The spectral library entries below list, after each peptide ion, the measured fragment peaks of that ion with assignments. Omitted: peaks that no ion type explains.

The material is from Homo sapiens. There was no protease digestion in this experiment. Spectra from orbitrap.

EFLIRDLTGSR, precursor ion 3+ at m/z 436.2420
112.087/9 <immonium R-NH3>|120.081/61 <immonium F>|175.119/26 <y1>|245.125/4 <y2-NH3>|249.124/19 <a2>|259.108/9 <b2-H2O>
262.152/4 <y2>|302.147/4 <y3-NH3>|319.172/29 <y3>|385.220/10 <internal IRD>|394.208/4 <y7-NH3++>|420.220/31 <y4>
498.306/9 <internal LIRD>|533.305/15 <y5>|630.321/5 <y6-H2O>|641.376/3 <b5-H2O>|648.331/19 <y6>|756.403/29 <b6-H2O>
787.407/17 <y7-NH3>|804.432/46 <y7>|899.505/13 <y8-H2O>|900.493/3 <y8-NH3>|917.516/71 <y8>|1012.589/11 <y9-H2O>
1030.600/100 <y9>|1177.668/19 <y10>
Match probability: 99%

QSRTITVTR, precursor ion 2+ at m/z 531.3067
112.087/3 <immonium R-NH3>|158.092/4 <y1-NH3>|175.119/16 <y1>|198.087/1 <b2-H2O>|199.071/1 <b2-NH3>|259.140/5 <y2-NH3>
276.167/2 <y2>|335.188/1 <b6-H2O++>|375.236/2 <y3>|415.248/2 <y7-NH3++>|458.271/1 <y4-H2O>|467.277/1 <y8++>
476.283/10 <y4>|586.330/2 <b5>|589.366/7 <y5>|659.383/1 <a6>|669.367/2 <b6-H2O>|672.404/1 <y6-H2O>
687.378/7 <b6>|690.414/11 <y6>|758.450/6 <a7>|786.448/6 <b7>|829.488/3 <y7-NH3>|859.497/4 <a8>
869.485/1 <b8-H2O>|887.497/4 <b8>|916.520/6 <y8-NH3>|1061.605/100 <prec>
Match probability: 99%